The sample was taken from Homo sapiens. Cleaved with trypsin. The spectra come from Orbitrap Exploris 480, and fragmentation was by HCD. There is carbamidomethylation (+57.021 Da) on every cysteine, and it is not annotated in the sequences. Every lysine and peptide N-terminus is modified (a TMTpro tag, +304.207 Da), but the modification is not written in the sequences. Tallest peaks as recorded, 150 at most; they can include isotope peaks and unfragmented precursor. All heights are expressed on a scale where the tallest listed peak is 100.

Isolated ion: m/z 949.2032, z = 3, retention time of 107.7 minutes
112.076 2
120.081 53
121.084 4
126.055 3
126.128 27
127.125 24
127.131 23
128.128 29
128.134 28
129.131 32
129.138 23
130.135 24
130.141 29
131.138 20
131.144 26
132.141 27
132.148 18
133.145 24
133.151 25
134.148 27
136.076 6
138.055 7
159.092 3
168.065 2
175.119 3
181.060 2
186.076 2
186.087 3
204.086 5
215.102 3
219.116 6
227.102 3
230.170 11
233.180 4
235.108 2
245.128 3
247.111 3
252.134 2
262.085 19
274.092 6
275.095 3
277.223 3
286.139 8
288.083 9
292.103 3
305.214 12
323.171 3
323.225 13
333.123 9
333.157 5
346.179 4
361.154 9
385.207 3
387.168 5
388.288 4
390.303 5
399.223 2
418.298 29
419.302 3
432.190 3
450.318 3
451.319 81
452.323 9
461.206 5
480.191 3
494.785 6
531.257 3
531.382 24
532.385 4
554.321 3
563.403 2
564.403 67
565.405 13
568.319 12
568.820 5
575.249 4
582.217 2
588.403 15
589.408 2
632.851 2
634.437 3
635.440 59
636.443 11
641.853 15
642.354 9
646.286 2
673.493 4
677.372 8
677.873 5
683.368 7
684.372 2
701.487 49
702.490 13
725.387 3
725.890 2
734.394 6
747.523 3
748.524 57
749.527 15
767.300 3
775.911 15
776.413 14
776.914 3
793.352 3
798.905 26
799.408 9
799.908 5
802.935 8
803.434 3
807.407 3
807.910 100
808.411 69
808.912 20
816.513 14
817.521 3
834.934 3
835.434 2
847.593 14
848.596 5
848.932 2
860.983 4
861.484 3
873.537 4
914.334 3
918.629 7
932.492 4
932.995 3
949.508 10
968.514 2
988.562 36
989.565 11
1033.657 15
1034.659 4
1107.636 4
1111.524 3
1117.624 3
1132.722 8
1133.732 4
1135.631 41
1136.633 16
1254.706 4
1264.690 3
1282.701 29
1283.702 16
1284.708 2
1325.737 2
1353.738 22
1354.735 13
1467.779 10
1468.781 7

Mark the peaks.
120.081 [imm F], 121.084 [imm F isotope], 126.128 [tag reporter], 127.125 [tag reporter], 127.131 [tag reporter], 128.128 [tag reporter], 128.134 [tag reporter], 129.131 [tag reporter], 129.138 [tag reporter], 130.135 [tag reporter], 130.141 [tag reporter], 131.138 [tag reporter], 131.144 [tag reporter], 132.141 [tag reporter], 132.148 [tag reporter], 133.145 [tag reporter], 133.151 [tag reporter], 134.148 [tag reporter], 186.087 [int. AN], 215.102 [int. VD], 219.116 [int. M(+15.99)V-CO], 247.111 [int. M(+15.99)V], 262.085 [int. NM(+15.99)], 286.139 [int. GIN(+0.98)], 288.083 [int. N(+0.98)GD], 305.214 [tag ion], 333.123 [int. ANM(+15.99)], 333.157 [int. FAN], 346.179 [int. M(+15.99)VV], 361.154 [int. NM(+15.99)V], 385.207 [int. VVDA], 390.303 [a1], 399.223 [int. IGIN(+0.98)], 418.298 [b1], 419.302 [b1 isotope], 432.190 [int. ANM(+15.99)V], 451.319 [y1], 452.323 [y1 isotope], 461.206 [int. M(+15.99)VVD], 480.191 [int. FANM(+15.99)], 531.382 [b2], 532.385 [b2 isotope], 564.403 [y2], 565.405 [y2 isotope], 588.403 [b3], 589.408 [b3 isotope], 635.440 [y3], 636.443 [y3 isotope], 673.493 [a4], 701.487 [b4], 702.490 [b4 isotope], 748.524 [y4], 749.527 [y4 isotope], 816.513 [b5], 817.521 [b5 isotope], 847.593 [y5], 848.596 [y5 isotope], 873.537 [b6], 918.629 [y6], 988.562 [b7], 989.565 [b7 isotope], 1033.657 [y7], 1034.659 [y7 isotope], 1107.636 [a8], 1117.624 [b8-H2O], 1132.722 [y8], 1133.732 [y8 isotope], 1135.631 [b8], 1136.633 [b8 isotope], 1254.706 [a9], 1264.690 [b9-H2O], 1282.701 [b9], 1283.702 [b9 isotope], 1284.708 [b9 2nd isotope], 1325.737 [a10], 1353.738 [b10], 1354.735 [b10 isotope], 1467.779 [b11], 1468.781 [b11 isotope]

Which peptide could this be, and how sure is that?
1) IIGIN(+0.98)GDFFANM(+15.99)VVDAVLAIK	confident, 99%

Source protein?
T-complex protein 1 subunit alpha (TCP1, P17987), residues 160 to 180.

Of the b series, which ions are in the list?
b1, b2, b3, b4, b5, b6, b7, b8, b9, b10 and b11.

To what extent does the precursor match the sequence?
We calculate m/z 949.2058, so the error is -2.8 ppm.